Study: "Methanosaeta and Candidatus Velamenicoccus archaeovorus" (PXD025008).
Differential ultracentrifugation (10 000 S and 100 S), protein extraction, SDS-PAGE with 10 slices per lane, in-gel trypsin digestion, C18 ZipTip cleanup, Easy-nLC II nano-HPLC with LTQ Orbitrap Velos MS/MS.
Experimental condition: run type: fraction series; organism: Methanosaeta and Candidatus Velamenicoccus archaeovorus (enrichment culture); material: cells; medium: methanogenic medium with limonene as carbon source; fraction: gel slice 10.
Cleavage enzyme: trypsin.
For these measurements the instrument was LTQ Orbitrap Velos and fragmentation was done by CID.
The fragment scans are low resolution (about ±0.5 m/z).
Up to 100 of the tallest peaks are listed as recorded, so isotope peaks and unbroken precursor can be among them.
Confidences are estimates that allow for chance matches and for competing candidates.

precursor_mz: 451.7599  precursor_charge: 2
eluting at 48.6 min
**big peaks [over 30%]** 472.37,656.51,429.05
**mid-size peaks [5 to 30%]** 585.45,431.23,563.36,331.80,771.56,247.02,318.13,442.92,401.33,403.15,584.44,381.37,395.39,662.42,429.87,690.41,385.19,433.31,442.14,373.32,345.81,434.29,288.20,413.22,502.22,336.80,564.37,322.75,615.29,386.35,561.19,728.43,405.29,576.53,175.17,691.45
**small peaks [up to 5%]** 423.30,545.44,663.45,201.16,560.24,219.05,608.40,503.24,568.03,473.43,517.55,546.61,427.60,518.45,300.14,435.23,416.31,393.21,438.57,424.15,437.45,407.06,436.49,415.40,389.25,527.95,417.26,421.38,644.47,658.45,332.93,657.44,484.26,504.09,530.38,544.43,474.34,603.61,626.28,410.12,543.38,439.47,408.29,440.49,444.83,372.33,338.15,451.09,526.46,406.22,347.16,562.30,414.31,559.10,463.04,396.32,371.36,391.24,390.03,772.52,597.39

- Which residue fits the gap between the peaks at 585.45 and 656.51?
  The difference is 71.06, which corresponds to alanine (A), residue mass 71.04.

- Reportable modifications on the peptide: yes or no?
  No, there is none to report.

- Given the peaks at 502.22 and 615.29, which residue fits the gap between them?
  Difference 113.07, in line with leucine or isoleucine (L/I) (residue mass 113.08).

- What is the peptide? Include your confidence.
  #1 MDAIALIR - 99%

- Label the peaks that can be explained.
  175.17 (y1), 288.20 (y2), 401.33 (y3), 472.37 (y4), 585.45 (y5), 656.51 (y6), 771.56 (y7), 247.02 (b2), 318.13 (b3), 431.23 (b4), 502.22 (b5), 615.29 (b6), 728.43 (b7), 300.14 (b3-H2O), 413.22 (b4-H2O), 484.26 (b5-H2O), 219.05 (a2), 442.92 (parent-H2O²⁺), 414.31 (b4-H2O M+1), 473.43 (y4 M+1), 503.24 (b5 M+1), 657.44 (y6 M+1), 772.52 (y7 M+1)

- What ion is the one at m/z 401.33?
  At m/z 401.33: y3, corresponding to the last 3 residues (LIR), charge 1+.

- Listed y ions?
  y1, y2, y3, y4, y5, y6 and y7.

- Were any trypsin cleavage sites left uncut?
  No missed cleavages.